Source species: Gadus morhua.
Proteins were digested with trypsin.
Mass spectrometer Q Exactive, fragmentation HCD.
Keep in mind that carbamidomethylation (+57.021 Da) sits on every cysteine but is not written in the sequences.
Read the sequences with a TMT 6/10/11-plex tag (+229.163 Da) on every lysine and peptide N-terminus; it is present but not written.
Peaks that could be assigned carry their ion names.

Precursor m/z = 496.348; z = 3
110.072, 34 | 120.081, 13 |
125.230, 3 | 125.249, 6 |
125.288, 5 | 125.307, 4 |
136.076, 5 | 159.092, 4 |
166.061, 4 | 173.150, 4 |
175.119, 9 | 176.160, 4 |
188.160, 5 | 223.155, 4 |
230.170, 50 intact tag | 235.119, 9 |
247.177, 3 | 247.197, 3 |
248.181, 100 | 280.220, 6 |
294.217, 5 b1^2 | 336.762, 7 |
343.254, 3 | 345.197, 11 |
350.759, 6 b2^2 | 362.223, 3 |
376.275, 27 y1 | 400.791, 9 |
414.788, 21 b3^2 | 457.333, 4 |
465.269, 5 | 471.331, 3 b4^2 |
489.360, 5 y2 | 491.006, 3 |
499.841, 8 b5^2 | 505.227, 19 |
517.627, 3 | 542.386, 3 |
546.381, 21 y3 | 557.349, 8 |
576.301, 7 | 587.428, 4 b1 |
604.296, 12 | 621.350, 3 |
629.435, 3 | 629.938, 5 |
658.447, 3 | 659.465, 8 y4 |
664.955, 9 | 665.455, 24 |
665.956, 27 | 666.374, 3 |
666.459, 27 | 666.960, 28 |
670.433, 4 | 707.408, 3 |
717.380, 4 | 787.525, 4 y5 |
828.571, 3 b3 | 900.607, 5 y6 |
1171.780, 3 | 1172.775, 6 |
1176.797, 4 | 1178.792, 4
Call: KLQIGIK
Reliability: firm
Mods: only the fixed ones | Theoretical neutral mass: 1486.0215 Da | Bonds covered: 6 of 6 | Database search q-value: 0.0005 | Protein: peptidylprolyl isomerase (A0A8C4ZZ30) | Protein's organism: Gadus morhua